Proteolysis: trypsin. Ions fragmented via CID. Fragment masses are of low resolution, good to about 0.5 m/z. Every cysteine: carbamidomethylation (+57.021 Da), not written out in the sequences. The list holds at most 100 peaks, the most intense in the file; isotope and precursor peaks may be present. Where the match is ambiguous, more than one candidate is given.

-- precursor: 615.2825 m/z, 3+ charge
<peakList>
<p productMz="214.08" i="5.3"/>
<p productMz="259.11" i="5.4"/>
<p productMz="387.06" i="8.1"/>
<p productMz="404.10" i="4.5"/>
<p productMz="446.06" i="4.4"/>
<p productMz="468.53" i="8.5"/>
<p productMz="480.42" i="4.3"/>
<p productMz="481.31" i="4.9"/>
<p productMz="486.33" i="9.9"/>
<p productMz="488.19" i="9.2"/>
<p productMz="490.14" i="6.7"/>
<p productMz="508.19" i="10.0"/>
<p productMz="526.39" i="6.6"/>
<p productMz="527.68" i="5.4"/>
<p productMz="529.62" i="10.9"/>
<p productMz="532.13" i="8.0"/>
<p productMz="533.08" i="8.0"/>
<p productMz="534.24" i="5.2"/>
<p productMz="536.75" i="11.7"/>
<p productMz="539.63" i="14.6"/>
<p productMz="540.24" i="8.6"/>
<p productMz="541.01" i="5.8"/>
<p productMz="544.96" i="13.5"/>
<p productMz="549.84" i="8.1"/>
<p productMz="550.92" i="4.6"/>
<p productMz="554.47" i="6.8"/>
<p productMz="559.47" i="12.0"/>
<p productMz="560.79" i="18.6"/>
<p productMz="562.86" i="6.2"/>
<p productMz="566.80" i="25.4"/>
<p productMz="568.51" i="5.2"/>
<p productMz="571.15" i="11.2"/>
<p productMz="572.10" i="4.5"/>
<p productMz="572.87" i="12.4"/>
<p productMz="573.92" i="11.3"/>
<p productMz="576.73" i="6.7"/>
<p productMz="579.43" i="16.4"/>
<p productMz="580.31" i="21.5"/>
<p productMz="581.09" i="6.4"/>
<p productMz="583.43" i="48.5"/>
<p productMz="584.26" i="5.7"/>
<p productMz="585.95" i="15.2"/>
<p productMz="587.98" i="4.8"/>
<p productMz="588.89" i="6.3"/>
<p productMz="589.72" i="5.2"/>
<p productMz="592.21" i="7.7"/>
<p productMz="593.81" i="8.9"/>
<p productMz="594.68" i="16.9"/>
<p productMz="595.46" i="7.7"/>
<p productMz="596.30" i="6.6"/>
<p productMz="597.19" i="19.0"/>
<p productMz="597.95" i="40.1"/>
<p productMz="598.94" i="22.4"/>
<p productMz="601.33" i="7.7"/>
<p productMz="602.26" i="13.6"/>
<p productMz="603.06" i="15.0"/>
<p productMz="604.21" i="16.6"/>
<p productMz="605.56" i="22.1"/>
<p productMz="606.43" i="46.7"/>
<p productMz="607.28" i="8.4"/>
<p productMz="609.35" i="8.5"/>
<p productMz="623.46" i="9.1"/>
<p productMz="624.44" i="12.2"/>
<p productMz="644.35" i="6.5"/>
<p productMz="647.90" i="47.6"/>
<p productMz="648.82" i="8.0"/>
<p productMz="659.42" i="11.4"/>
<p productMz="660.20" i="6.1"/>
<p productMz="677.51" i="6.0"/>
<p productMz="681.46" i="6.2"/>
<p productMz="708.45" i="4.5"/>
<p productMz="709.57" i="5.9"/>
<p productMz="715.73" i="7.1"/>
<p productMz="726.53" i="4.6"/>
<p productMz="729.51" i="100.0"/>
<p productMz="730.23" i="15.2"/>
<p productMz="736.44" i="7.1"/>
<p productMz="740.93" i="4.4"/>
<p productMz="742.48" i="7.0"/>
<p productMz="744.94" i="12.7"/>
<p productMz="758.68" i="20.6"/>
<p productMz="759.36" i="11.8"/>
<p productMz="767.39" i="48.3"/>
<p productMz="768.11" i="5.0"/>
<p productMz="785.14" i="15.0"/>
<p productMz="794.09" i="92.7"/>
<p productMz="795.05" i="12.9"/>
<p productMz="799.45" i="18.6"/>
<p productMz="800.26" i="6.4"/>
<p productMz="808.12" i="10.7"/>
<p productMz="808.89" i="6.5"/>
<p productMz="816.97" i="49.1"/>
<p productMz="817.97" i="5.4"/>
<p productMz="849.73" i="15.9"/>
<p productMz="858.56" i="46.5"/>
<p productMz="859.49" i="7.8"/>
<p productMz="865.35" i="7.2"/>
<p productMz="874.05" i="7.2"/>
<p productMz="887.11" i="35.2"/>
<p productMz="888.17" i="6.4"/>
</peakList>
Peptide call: AGEEYESGRELDDFVK
Est. probability: 0.99
Modifications: none
Formula: C79H118N20O31
Calculated monoisotopic mass: 1842.8272 Da
Precursor error: -0.8 ppm
Share of listed intensity explained: 31%
Bond coverage: 11 of 15
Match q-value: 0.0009
Stretches of unproven order: G8-R9, D13-K16
Peak labels: y4 508.19; y5 623.46; y6 736.44; y7 865.35; y9++ 539.63; y10++ 583.43; y11++ 647.90; y12++ 729.51; y13++ 794.09; y14++ 858.56; y14+++ 572.87; y15++ 887.11; b4 387.06; p-H2O+++ 609.35